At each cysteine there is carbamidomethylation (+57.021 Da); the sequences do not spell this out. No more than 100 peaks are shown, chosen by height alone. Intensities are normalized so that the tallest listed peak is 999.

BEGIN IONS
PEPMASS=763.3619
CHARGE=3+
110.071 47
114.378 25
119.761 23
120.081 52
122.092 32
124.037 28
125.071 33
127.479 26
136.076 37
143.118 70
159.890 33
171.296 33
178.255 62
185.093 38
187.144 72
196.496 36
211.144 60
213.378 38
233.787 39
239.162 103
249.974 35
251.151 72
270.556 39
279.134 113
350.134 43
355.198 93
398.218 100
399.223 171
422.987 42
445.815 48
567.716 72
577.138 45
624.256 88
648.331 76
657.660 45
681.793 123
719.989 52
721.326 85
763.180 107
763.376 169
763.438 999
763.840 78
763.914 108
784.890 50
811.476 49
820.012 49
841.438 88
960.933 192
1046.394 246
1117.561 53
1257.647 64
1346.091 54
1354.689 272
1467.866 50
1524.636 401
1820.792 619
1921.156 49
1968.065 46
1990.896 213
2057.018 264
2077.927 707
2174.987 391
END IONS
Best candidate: none found

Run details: The biological material was derived from Homo sapiens. Sample conditions: strain: Jurkat T cells with heavy-labelled Raji B cells; material: PD-1-OST affinity-purified complexes from cell lysate; extract: Strep-Tactin affinity purification. Peptides were generated by digestion with trypsin. Spectra from Orbitrap Fusion Lumos. The peak lists were processed by MaxQuant, which moves fragments of known charge to their 1+ m/z.